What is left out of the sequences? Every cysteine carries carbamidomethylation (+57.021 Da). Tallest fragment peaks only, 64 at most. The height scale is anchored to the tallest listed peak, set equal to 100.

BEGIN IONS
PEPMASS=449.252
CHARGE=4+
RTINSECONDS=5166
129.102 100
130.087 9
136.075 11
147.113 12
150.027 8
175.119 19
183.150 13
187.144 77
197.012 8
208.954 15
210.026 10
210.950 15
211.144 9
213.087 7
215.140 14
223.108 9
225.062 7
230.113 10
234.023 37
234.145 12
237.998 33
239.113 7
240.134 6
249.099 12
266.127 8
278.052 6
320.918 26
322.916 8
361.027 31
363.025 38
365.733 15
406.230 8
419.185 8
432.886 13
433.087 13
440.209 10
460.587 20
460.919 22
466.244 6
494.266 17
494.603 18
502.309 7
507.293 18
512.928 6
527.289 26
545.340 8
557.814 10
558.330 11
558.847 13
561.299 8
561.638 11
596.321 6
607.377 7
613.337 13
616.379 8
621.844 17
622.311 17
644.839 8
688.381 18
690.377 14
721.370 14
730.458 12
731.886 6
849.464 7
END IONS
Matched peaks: 175.119 [y1]; 545.340 [y4]; 730.458 [y6]; 365.733 [y6²⁺]; 507.293 [y9²⁺]; 557.814 [y10²⁺]; 621.844 [y11²⁺]; 690.377 [y12²⁺]; 460.587 [y12³⁺]; 494.266 [y13³⁺]; 527.289 [y14³⁺]; 215.140 [b2]; 613.337 [y11-NH3²⁺]; 731.886 [y13-H2O²⁺]; 187.144 [a2]; 466.244 [internal VTHQ]; 460.919 [y12³⁺ M+1]; 494.603 [y13³⁺ M+1]
Proposed sequence: TLVTHQTGPEGKEIKR
Match probability: 99%
Formula: C77H132N24O25 | Calculated monoisotopic mass: 1792.9795 Da | Explained intensity: 34% | Protein: Succinate--CoA ligase [ADP-forming] subunit beta (sucC, P66871) | Protein positions: 80-95

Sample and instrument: Source organism: Staphylococcus aureus. Conditions of this sample: material: cytoplasmic proteins; method: label-free nanoLC-MS/MS. Digestion enzyme: trypsin.